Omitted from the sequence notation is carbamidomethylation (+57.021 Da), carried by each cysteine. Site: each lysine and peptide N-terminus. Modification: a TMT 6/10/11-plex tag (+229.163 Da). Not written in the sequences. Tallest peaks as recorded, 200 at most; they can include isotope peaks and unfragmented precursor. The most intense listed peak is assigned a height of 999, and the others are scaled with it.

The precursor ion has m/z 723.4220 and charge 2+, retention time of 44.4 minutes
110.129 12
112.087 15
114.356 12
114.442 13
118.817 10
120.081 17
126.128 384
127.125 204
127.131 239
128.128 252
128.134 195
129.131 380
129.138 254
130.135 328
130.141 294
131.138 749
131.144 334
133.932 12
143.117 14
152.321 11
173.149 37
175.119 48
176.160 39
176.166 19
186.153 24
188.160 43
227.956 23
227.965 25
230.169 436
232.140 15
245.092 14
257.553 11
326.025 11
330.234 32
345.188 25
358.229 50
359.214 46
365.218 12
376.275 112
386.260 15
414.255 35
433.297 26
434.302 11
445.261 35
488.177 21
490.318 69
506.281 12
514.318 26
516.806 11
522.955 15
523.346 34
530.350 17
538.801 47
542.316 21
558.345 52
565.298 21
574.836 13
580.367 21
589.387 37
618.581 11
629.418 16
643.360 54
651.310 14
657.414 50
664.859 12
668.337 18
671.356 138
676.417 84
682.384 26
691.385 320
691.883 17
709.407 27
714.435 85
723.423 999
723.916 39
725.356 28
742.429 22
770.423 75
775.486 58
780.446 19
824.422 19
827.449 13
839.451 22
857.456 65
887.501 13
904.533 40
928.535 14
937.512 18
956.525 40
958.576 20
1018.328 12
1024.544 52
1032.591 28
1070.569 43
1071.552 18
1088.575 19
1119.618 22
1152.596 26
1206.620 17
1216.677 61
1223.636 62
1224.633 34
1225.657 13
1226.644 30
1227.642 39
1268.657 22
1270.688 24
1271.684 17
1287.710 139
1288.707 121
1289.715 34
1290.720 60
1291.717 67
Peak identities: y1 (376.275), y2 (490.318), y3 (589.387), y4 (676.417), y5 (775.486), y6 (904.533), y7 (1032.591), y8 (1119.618), b2 (414.255), b3 (542.316), b4 (671.356), b5 (770.423), b6 (857.456), b7 (956.525), b8 (1070.569), y6-NH3 (887.501), b6-H2O (839.451), a2 (386.260), a3 (514.318), a4 (643.360), a5 (742.429), a7 (928.535), precursor++ (723.423), whole tag (230.169), reporter ion (126.128), reporter ion (127.125), reporter ion (127.131), reporter ion (128.128), reporter ion (128.134), reporter ion (129.131), reporter ion (129.138), reporter ion (130.135), reporter ion (130.141), reporter ion (131.138), reporter ion (131.144)
Peptide: PSQEVSVNK
Match confidence: 99%
Other contenders: none
PTMs: only the fixed ones | Chemical formula: C57[13C]8H110N14[15N]2O20 | Precursor error: +0.2 ppm | Share of listed intensity explained: 71% | Bond coverage: 8 of 8 | Source protein: 26S proteasome non-ATPase regulatory subunit 7 (Rpn8, P26270) | Protein positions: 2-10 | Organism: Drosophila melanogaster | Order not fixed by the main ion series: none

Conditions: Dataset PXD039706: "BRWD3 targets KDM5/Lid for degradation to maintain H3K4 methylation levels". Biological source: Drosophila melanogaster. The digest was prepared with trypsin. MS instrument: Orbitrap Fusion | fragmentation: HCD.